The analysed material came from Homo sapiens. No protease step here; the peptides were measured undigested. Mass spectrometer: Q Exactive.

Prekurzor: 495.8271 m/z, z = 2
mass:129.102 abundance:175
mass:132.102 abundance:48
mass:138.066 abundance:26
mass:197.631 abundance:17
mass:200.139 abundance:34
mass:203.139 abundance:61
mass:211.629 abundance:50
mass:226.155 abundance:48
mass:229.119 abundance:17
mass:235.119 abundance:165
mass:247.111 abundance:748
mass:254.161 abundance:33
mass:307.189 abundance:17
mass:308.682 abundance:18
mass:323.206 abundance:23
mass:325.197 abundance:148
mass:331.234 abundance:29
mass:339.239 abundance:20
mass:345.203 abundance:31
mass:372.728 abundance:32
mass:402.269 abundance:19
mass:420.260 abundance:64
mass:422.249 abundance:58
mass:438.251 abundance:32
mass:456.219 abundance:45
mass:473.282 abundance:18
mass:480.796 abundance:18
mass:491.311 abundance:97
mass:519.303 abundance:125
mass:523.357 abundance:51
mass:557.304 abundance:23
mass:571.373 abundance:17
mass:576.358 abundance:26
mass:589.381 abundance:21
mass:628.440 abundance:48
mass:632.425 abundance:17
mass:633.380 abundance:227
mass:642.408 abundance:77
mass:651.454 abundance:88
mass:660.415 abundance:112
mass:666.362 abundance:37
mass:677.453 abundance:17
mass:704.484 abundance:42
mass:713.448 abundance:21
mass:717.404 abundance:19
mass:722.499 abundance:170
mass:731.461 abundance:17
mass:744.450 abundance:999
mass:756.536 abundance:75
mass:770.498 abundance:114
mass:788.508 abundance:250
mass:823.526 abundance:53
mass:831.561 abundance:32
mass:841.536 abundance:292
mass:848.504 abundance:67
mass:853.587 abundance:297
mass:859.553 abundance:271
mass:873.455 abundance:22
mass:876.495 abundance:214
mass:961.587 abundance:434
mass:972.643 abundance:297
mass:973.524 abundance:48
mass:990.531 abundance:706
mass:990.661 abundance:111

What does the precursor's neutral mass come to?
Neutral mass: 989.640 Da; formula: (m/z − 1.00728) × 2.

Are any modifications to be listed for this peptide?
No reportable modification.

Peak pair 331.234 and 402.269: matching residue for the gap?
With a residue mass of 71.037, alanine (A) matches the gap of 71.035.

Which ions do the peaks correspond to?
132.102: y1 +L
203.139: y2 +A
331.234: y3 +K
402.269: y4 +A
628.440: y6 +LL
756.536: y7 +K
853.587: y8 +P
235.119: b2 +HP
589.381: b5 +KLL
660.415: b6 +A
788.508: b7 +K
859.553: b8 +A
345.203: b3-H2O
571.373: b5-H2O
642.408: b6-H2O
770.498: b7-H2O
841.536: b8-H2O
632.425: a6
831.561: a8
339.239: int PKL
523.357: int PKLLA
651.454: int PKLLAK

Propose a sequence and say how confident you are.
{"HPKLLAKAL": 0.99}
Further peaks fit a co-eluting peptide: APRPPPKPM (2+, m/z 495.78): y2 247.111, b3 325.197, b4 422.249, b5 519.303, y6 666.362, b7 744.450